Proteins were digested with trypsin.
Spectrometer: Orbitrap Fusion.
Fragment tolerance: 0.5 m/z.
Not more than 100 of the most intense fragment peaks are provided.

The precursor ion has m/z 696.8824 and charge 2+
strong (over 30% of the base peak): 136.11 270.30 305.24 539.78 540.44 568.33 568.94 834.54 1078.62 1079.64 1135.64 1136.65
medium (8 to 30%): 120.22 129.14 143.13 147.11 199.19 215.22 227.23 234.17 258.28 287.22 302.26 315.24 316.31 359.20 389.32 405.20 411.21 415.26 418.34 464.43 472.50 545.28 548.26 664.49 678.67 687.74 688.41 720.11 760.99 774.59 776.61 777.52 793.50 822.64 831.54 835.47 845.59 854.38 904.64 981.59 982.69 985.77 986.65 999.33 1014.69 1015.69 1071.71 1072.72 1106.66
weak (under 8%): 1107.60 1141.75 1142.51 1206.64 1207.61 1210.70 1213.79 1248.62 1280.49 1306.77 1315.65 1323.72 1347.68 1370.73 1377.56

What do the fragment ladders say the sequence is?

Precursor m/z = 696.8824, charge = 2+, neutral mass = 1391.750 Da.

y ions: C-terminus first, starting mass water plus a proton (19.018):
y1 147.11: +128.09 = K/Q
y2 234.17: +87.06 = S
y3 305.24: +71.07 = A
y4 418.34: +113.10 = L/I
y6 664.49: +246.15 = tentatively D + M, or F + V, or M(+15.99) + V, order unknown
y7 777.52: +113.03 = L/I
y8 834.54: +57.02 = G
y9 981.59: +147.05 = F
y10 1078.62: +97.03 = P
y11 1135.64: +57.02 = G
y12 1248.62: +112.98 = L/I
Remainder from the last y ion to MH+: 144.14 = tentatively G + S, order unknown

b ions: N-terminus first, starting mass one proton (1.007):
b 258.28: +257.27 = tentatively A + W, or C(+57.02) + P, or E + K/Q, or R + T, order unknown
b 315.24: +56.96 = G

Together the steps give <gap 144.14>LGPFGL<gap 246.15>LAS(K/Q), with each open stretch written as its mass. L stands for leucine or isoleucine, which have the same mass.

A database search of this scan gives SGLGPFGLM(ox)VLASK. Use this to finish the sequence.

144.14 = SG (calculated 144.053)
246.15 = M(ox)V (calculated 246.104)
Whole peptide: calculated 1391.748 Da, measured 1391.750.

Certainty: near certain
Ions assigned:
* 539.78 = y10^2
* 568.33 = y11^2
* 1078.62 = y10
* 834.54 = y8
* 1135.64 = y11
* 1079.64 = y10 isotope
* 1136.65 = y11 isotope
* 305.24 = y3
* 981.59 = y9
* 687.74 = prec-H2O^2
* 234.17 = y2
* 835.47 = y8 isotope
* 120.22 = F immonium
* 664.49 = y6
* 258.28 = b3
* 129.14 = y1-H2O
* 315.24 = b4
* 418.34 = y4
* 147.11 = y1
* 777.52 = y7
* 287.22 = a4 or y3-H2O
* 982.69 = y9 isotope
* 389.32 = y7^2
* 1141.75 = b12-H2O
* 1248.62 = y12